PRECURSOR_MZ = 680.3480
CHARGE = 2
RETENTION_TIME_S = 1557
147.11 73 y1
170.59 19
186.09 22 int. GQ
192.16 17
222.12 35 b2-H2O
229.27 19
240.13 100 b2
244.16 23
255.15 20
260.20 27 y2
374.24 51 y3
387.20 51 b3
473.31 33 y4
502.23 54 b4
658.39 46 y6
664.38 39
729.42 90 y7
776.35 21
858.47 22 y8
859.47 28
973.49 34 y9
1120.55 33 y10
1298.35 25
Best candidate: [Gln->pyro-Glu]-QKFDEAGQVNLK
Estimated confidence: 99%
Chemical formula: C60H94N16O20 | Calculated mass: 1358.6830 Da | Share of listed intensity explained: 76% | Neutral mass: 1358.681 Da | Residues whose order the peaks leave open: Q1-K2, G7-Q8

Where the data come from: Conditions of this sample: organism: Plasmodium falciparum. The peptides result from digestion with trypsin. The fragments were produced by HCD.